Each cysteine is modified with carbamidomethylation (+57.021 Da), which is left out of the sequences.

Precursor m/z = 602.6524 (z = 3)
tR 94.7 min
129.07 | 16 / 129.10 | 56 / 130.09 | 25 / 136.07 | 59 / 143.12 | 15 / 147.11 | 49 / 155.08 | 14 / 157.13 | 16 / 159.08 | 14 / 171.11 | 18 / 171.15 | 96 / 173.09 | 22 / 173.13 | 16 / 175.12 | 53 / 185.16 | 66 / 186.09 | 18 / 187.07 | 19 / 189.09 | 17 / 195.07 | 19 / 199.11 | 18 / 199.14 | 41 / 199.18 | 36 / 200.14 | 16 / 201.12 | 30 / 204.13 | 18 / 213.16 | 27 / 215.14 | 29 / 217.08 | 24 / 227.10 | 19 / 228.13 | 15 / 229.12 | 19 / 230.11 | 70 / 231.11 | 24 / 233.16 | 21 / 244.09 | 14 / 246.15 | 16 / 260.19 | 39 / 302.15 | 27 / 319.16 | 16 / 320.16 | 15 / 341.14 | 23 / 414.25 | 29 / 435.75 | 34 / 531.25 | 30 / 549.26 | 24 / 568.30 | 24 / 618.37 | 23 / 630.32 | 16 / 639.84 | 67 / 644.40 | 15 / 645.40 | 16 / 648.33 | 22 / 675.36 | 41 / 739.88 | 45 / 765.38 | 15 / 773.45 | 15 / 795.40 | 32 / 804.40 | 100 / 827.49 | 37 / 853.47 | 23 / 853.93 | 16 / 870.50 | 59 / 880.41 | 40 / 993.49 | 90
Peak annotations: 175.12: y1 +R, 618.37: y5, 639.84: y11++, 675.36: y12++ +A, 739.88: y13++ +E, 804.40: y14++ +E, 853.93: y15++ +V, 199.14: b2 +VV, 414.25: y3-H2O, 171.15: a2
ID: VVEEAPSTFLDSVTRR
Certainty: 90%
Chemical formula: C78H128N22O27; Calculated mass: 1804.9319 Da; Error: +1.9 ppm; Backbone bonds with an ion: 7 of 15; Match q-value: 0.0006

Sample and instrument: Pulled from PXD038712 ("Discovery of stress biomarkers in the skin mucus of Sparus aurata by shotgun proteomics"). Source species: Sparus aurata. Experimental condition: material: skin mucus; treatment: repeated net-handling. Enzymatic digestion was performed using trypsin. The mass spectrometer was Q Exactive.